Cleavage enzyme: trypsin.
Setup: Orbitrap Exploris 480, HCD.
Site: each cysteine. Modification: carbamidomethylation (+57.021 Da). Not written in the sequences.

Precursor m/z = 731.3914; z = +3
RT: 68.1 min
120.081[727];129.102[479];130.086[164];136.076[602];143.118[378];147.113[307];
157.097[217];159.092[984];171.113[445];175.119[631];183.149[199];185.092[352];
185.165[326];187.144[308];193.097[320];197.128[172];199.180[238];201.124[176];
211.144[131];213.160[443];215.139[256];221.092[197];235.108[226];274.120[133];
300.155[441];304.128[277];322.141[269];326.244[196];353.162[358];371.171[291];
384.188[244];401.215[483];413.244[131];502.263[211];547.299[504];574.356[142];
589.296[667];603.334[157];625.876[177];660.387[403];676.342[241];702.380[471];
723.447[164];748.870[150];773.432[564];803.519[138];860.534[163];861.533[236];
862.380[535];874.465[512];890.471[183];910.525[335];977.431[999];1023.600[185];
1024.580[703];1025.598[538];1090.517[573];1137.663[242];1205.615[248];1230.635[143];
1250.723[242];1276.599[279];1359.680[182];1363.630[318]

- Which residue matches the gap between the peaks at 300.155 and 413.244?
  Gap 113.089: leucine or isoleucine (L/I), residue mass 113.084.

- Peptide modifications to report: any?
  No, there is none to report.

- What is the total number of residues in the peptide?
  Its length is 20 residues.

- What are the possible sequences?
  1) IGEILGLHEDQLTALSTPER (confidence 0.99)

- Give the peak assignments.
  y5 589.30 | y1 175.12 | y8 874.47 | y3 401.22 | y6 702.38 | b2 171.11 | b3 300.16 | a2 143.12 | b11 1205.62 | y3-NH3 384.19 | y4 502.26 | y16++ 890.47 | y12 1359.68 | y13++ 748.87 | y11 1230.64 | b4 413.24

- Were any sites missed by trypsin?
  No, none.

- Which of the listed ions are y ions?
  y1, y3, y4, y5, y6, y8, y11, y12, y13 and y16.

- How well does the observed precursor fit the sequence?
  Using the theoretical m/z of 731.3901, one obtains an error of +1.8 ppm.